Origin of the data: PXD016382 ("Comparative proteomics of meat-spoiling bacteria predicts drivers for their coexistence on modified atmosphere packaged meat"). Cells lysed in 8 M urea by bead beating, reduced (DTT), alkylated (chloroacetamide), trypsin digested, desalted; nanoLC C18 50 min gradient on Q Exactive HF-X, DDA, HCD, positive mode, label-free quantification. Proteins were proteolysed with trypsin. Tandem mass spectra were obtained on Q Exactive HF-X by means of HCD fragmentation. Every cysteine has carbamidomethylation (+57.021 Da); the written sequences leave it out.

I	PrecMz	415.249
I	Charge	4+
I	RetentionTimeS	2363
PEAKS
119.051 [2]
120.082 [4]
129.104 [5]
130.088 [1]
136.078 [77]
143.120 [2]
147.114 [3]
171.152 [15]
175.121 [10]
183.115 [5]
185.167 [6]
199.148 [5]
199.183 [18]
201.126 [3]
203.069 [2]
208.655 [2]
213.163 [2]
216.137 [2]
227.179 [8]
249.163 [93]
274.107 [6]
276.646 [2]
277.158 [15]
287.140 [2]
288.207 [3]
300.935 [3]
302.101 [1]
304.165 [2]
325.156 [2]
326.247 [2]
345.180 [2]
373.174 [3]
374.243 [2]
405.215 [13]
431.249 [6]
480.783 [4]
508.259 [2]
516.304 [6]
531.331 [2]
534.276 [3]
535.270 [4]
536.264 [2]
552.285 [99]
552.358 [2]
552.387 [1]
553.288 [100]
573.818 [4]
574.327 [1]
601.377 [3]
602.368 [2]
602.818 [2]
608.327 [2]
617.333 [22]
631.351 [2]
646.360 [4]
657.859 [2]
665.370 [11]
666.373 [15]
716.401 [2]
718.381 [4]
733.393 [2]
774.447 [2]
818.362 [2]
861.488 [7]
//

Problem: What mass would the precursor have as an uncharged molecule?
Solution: 1656.967 Da; that is (m/z − 1.00728) times 4.

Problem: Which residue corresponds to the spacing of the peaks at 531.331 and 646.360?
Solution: They sit 115.029 apart, and that matches aspartate (D) (residue mass 115.027).

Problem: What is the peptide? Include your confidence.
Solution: IIVVSDAVSKDDLRK (0.99)

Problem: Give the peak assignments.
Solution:
y11 2+: 617.333
a2: 199.183
b2: 227.179
y7: 861.488
y7 2+: 431.249
y9 2+: 516.304
y1-H2O: 129.104
y8 2+: 480.783
y5: 646.360
y10 2+: 573.818
y1: 147.114
b3: 326.247
y11-H2O 2+: 608.327
y3 2+: 208.655
y4: 531.331
y12-H2O 2+: 657.859
y13 2+: 716.401
y1-NH3: 130.088

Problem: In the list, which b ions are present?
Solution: b2 and b3.

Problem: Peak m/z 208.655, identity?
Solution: It is y3 2+ at m/z 208.655: the last 3 residues (LRK), charge 2+.

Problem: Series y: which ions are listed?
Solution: y1, y3, y4, y5, y7, y8, y9, y10, y11 and y13.

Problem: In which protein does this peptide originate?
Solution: PTS system mannose-specific EIIAB component (RAK27_14615, A0AAW9JTM5, Carnobacterium maltaromaticum), residues 193 to 207.